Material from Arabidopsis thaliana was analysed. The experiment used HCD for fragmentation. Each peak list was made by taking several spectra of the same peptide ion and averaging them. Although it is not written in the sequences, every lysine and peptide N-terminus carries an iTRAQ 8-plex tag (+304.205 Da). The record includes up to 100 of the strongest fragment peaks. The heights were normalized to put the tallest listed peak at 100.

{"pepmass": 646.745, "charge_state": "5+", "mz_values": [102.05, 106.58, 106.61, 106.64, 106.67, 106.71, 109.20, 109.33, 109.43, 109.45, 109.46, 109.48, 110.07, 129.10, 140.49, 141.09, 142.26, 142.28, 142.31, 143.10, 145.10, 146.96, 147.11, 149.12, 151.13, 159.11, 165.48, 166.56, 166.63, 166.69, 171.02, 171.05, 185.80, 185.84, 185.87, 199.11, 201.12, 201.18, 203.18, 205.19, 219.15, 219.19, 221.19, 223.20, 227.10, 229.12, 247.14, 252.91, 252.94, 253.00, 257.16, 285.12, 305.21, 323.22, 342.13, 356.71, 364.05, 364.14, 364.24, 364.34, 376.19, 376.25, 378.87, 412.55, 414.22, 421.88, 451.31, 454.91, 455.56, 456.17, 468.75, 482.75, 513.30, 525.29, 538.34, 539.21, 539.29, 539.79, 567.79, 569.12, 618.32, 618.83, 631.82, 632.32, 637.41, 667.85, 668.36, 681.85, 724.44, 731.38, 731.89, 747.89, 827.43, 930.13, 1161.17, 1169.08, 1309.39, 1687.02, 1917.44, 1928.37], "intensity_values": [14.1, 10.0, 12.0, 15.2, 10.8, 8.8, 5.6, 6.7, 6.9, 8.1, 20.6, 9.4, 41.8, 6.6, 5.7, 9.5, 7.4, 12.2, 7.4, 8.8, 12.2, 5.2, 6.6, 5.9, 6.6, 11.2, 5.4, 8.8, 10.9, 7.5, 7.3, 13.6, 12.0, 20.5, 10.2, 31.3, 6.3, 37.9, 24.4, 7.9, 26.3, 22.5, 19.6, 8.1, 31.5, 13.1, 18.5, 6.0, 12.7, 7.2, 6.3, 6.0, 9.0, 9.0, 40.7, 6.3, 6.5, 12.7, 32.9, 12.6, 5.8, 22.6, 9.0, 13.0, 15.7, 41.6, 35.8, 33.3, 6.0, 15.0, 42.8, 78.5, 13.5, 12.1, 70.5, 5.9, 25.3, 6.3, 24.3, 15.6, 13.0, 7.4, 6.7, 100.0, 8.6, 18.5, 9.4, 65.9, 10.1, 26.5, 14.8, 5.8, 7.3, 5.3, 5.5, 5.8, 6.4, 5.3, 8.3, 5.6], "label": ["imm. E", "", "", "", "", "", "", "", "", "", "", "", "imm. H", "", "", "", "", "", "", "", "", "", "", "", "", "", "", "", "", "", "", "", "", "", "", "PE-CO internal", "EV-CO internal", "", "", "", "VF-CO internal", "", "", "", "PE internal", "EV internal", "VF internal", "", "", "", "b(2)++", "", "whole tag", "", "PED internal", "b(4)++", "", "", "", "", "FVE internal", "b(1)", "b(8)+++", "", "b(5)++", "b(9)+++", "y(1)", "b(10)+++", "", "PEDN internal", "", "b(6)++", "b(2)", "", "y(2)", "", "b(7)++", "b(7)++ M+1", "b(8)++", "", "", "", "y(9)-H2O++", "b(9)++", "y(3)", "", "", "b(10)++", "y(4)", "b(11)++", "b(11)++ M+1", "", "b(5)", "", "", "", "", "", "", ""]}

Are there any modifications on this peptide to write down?
No reportable modification.

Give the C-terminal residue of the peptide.
K, that is, lysine.

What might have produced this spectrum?
1) AHAQDHLGEVVFVELPEDNTSVSK 99%

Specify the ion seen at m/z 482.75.
m/z 482.75 = b(6)++; the first 6 residues (AHAQDH), charge 2+.

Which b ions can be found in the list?
b1, b2, b4, b5, b6, b7, b8, b9, b10 and b11.

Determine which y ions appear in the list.
y1, y2, y3 and y4.